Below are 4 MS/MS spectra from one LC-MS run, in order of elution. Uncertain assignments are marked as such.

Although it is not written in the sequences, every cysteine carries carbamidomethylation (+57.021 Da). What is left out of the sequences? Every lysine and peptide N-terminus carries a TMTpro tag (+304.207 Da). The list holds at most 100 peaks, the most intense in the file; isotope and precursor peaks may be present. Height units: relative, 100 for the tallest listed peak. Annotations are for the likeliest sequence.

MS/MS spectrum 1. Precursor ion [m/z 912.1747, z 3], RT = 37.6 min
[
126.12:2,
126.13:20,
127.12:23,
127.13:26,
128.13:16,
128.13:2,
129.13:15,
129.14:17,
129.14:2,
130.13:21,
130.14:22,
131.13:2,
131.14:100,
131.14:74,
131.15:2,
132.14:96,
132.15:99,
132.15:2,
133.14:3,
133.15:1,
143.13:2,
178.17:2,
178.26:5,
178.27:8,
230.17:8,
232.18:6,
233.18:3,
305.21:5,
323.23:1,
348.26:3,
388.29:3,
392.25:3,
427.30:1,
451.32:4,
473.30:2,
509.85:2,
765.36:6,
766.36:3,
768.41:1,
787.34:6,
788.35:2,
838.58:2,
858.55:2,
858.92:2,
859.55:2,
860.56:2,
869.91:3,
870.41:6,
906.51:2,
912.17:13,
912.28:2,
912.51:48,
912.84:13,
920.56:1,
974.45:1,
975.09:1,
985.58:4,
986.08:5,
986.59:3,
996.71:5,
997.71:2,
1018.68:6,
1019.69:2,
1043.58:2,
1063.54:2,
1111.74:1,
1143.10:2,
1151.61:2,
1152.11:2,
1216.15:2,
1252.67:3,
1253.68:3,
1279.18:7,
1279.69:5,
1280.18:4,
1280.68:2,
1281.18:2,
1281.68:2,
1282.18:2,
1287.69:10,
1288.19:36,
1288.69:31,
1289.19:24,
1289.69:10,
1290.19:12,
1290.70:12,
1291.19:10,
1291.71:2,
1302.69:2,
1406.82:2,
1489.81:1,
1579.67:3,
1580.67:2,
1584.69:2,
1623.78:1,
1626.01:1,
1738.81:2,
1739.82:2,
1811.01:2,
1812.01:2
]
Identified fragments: reporter at 126.12, reporter at 126.13, reporter at 127.12, reporter at 127.13, reporter at 128.13, reporter at 128.13, reporter at 129.13, reporter at 129.14, reporter at 129.14, reporter at 130.13, reporter at 130.14, reporter at 131.13, reporter at 131.14, reporter at 131.14, reporter at 131.15, reporter at 132.14, reporter at 132.15, reporter at 132.15, reporter at 133.14, reporter at 133.15, intact tag at 305.21, b1 at 392.25, y1 at 451.32, b4 at 765.36, b4 isotope at 766.36, b10++ at 869.91, b10++ isotope at 870.41, prec+++ at 912.17, y9++ at 985.58, y9++ isotope at 986.08, y3 at 996.71, y3 isotope at 997.71, y4 at 1111.74, y7 at 1406.82, b9 at 1623.78, b10 at 1738.81, b10 isotope at 1739.82
Putative peptide: SEEDMKGSEDLKK + a sodium ion in place of a proton (+21.982 Da) (site open)
Estimated confidence: 0.90
Not ruled out: none close
Measured neutral mass: 2733.502 Da

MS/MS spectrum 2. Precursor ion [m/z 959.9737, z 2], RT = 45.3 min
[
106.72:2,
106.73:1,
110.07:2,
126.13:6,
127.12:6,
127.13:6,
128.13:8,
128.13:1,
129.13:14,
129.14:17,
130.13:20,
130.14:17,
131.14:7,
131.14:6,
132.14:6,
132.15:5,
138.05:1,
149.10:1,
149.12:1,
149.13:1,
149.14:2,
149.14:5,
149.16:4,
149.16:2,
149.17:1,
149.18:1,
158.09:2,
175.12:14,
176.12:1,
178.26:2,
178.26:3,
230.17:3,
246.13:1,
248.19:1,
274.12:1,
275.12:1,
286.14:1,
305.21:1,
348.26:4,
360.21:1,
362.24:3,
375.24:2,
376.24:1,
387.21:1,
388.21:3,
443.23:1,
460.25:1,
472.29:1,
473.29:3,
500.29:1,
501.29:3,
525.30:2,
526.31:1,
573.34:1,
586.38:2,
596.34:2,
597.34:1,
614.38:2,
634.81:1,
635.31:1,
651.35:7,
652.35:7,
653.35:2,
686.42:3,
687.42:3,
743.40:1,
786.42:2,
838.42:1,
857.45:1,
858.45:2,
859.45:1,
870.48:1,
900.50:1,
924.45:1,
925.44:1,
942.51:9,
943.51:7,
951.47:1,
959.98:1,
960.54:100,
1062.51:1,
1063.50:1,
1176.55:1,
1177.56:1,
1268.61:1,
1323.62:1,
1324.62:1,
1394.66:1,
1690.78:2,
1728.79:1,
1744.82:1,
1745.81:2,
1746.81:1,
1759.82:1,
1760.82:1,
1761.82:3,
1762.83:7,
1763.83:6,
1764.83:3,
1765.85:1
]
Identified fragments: no ion series assigned
Putative peptide: no reliable match
Measured neutral mass: 1917.933 Da

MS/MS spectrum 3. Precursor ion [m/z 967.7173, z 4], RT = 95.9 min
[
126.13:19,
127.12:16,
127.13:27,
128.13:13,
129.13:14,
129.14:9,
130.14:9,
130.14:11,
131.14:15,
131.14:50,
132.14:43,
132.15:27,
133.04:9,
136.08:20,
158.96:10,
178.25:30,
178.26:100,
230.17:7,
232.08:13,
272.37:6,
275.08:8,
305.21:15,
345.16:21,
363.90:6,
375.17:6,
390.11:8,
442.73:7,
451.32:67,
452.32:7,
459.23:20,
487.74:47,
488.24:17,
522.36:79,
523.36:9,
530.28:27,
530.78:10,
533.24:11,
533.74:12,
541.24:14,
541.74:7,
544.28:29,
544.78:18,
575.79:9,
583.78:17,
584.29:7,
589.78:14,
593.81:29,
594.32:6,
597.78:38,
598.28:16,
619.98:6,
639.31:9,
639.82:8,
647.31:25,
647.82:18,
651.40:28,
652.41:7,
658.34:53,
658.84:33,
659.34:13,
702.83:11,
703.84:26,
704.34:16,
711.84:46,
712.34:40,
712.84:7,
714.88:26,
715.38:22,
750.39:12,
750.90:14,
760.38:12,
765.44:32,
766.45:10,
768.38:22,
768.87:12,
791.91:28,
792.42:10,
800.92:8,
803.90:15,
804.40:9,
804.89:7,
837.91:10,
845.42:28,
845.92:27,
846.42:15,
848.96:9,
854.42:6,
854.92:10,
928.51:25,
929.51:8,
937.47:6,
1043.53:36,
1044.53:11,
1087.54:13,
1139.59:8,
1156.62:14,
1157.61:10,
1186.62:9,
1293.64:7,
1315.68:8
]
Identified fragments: reporter at 126.13, reporter at 127.12, reporter at 127.13, reporter at 128.13, reporter at 129.13, reporter at 129.14, reporter at 130.14, reporter at 130.14, reporter at 131.14, reporter at 131.14, reporter at 132.14, reporter at 132.15, imm(C(cam)) at 133.04, imm(Y) at 136.08, intact tag at 305.21, internal ICA at 345.16, internal TIC at 375.17, internal CND at 390.11, y1 at 451.32, y1 isotope at 452.32, y2 at 522.36, y2 isotope at 523.36, b6++ at 541.24, b6++ isotope at 541.74, b7++ at 597.78, b7++ isotope at 598.28, b8++ at 647.31, b8++ isotope at 647.82, y3 at 651.40, y3 isotope at 652.41, b9-H2O++ at 702.83, b9++ at 711.84, b9++ isotope at 712.34, b9++ 2nd isotope at 712.84, y4 at 765.44, y4 isotope at 766.45, b10++ at 768.38, b10++ isotope at 768.87, b11++ at 803.90, b11++ isotope at 804.40, b12-H2O++ at 845.42, b12-H2O++ isotope at 845.92, b12-H2O++ 2nd isotope at 846.42, b12++ at 854.42, b12++ isotope at 854.92, y5 at 928.51, y5 isotope at 929.51, y6 at 1043.53, y6 isotope at 1044.53, y7-NH3 at 1139.59, y7 at 1156.62
Putative peptide: CH(ox)QYDGLVELATICALCNDSALDYNEAK
Estimated confidence: 0.65
Not ruled out: something unlisted, probability 0.35
Measured neutral mass: 3866.840 Da

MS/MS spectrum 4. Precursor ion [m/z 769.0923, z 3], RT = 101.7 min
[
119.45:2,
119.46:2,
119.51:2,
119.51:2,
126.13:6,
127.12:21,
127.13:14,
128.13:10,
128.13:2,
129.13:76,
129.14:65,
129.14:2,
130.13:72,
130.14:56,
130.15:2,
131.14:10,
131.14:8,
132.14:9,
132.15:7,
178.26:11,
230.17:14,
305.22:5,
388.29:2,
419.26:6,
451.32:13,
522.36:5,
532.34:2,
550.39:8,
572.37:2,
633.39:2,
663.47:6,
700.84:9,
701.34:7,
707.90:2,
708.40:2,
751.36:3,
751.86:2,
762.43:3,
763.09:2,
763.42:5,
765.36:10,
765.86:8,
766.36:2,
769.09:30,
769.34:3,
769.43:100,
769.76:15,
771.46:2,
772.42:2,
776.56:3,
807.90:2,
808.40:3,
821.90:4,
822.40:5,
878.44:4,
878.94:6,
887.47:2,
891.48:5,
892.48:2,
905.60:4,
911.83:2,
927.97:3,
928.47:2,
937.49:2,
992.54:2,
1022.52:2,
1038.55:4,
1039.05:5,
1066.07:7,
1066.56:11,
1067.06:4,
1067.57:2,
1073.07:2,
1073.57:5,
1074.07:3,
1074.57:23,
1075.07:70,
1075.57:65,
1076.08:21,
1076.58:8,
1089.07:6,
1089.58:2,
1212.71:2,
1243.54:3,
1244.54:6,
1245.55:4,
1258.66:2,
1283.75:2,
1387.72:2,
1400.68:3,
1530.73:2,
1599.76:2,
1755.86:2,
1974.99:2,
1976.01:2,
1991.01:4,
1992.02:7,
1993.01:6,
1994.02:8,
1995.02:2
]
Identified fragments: reporter at 126.13, reporter at 127.12, reporter at 127.13, reporter at 128.13, reporter at 128.13, reporter at 129.13, reporter at 129.14, reporter at 129.14, reporter at 130.13, reporter at 130.14, reporter at 130.15, reporter at 131.14, reporter at 131.14, reporter at 132.14, reporter at 132.15, intact tag at 305.22, b1 at 419.26, y1 at 451.32, b2 at 532.34, y2 at 550.39, b3 at 633.39, y3 at 663.47, y10++ at 707.90, y10++ isotope at 708.40, b4 at 762.43, prec-H2O+++ at 763.09, prec-NH3+++ at 763.42, prec+++ at 769.09, y11++ at 772.42, y4 at 776.56, y13-NH3++ at 878.94, y13++ at 887.47, b5 at 891.48, b5 isotope at 892.48, y5 at 905.60, b6 at 1022.52, y8 at 1212.71, y9 at 1283.75, b10 at 1400.68, b13 at 1755.86
Putative peptide: NLTEEMAGLDEIIVK, carrying a sodium ion in place of a proton (+21.982 Da) at an undetermined site
Estimated confidence: 0.90
Not ruled out: none close
Measured neutral mass: 2304.255 Da

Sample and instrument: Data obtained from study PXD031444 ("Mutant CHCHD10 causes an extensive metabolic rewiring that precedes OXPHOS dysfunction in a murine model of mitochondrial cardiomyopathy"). This sample is of Mus musculus origin. The study asks how mutant CHCHD10 drives metabolic rewiring and the mitochondrial integrated stress response in the heart before bioenergetic failure. Heart tissue from CHCHD10 knock-in mutant mice and wild-type controls was profiled by proteomics. Digestion protease: trypsin. For these measurements the instrument was Orbitrap Fusion Lumos and fragmentation was done by HCD.